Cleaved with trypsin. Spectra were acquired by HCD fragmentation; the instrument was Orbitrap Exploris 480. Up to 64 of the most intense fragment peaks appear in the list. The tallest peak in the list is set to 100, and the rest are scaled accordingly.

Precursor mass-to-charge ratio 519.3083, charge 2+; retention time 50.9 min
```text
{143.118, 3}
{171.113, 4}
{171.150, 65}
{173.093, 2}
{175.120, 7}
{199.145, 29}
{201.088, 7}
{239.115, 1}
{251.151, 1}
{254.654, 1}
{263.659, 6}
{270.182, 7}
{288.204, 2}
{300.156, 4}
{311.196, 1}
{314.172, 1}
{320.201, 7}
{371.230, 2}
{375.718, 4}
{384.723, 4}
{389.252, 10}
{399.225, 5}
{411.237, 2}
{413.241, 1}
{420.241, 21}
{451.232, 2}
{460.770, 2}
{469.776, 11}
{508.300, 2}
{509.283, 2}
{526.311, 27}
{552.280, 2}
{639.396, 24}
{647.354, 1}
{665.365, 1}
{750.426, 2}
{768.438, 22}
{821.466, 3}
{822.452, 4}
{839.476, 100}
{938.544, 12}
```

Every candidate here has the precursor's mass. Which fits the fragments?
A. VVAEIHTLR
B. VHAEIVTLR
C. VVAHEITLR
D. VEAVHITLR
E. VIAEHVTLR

Answer: A

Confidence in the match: 99%
Ions assigned: 839.476 -> y7; 171.150 -> a2; 199.145 -> b2; 526.311 -> y4; 639.396 -> y5; 768.438 -> y6; 420.241 -> y7 2+; 938.544 -> y8; 469.776 -> y8 2+; 389.252 -> y3; 320.201 -> y5 2+; 270.182 -> b3; 201.088 -> internal AE; 175.120 -> y1; 263.659 -> y4 2+; 399.225 -> b4; 171.113 -> internal VA; 300.156 -> internal VAE; 822.452 -> y7-NH3; 384.723 -> y6 2+; 821.466 -> y7-H2O; 143.118 -> internal VA-CO; 173.093 -> internal AE-CO; 288.204 -> y2; 411.237 -> y7-H2O 2+; 509.283 -> y4-NH3; 460.770 -> y8-H2O 2+; 371.230 -> a4; 508.300 -> y4-H2O; 451.232 -> internal AEIH; 314.172 -> internal AEI; 254.654 -> y4-H2O 2+; 413.241 -> internal VAEI; 311.196 -> y5-H2O 2+; 239.115 -> internal HT; 251.151 -> internal IH